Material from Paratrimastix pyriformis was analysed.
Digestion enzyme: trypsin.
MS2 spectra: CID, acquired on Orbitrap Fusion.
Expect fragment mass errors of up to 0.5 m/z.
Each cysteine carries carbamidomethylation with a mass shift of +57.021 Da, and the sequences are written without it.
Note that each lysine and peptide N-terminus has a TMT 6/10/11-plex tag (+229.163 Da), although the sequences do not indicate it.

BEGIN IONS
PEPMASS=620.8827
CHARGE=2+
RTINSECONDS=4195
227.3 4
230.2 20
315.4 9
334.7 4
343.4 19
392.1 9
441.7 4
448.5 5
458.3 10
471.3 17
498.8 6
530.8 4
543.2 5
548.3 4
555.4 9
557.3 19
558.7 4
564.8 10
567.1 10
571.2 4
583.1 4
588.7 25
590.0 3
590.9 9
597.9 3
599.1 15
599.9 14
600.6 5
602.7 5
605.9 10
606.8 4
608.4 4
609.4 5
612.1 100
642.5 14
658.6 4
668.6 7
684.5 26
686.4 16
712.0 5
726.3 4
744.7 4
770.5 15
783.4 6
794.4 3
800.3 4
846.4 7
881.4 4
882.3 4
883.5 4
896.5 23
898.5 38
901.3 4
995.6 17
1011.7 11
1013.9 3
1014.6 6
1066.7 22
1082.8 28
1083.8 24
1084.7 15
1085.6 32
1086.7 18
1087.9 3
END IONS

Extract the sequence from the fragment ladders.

The 2+ precursor ion, m/z 620.8827, has neutral mass 1239.751 Da.

Stepping through the y ions from the C-terminus, beginning from water plus a proton (19.018):
y(n) 458.3: +439.3 = unidentified residues
y(n) 555.4: +97.1 = P
y(n) 642.5: +87.1 = S
y(n) 770.5: +128.0 = Q
y(n) 898.5: +128.0 = Q
Delta mass, final y ion to intact peptide (MH+): 342.3 = L/I with the terminal +229.16

Beginning at a proton (1.007), read the b ions from the N-terminus:
b2 471.3: +470.3 = possibly L/I + Q, after taking off the terminal +229.16
b4 686.4: +215.1 = possibly N + T, or Q + S
b5 783.4: +97.0 = P
b6 896.5: +113.1 = L/I
b7 995.6: +99.1 = V
b8 1066.7: +71.1 = A
From the final b ion to the whole peptide (MH+ minus water): 156.0 = R

Peptide matched to the spectrum: LQQSPIVAR, computed mass 1239.750 Da. Telling L from I takes more than these masses.

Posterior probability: 99%
Identified fragments: y4+ (458.3), y5+ (555.4), y6+ (642.5), y7+ (770.5), y8+ (898.5), b2+ (471.3), b4+ (686.4), b5+ (783.4), b6+ (896.5), b7+ (995.6), b8+ (1066.7), y8-NH3+ (881.4), a1+ (315.4), parent-H2O++ (612.1)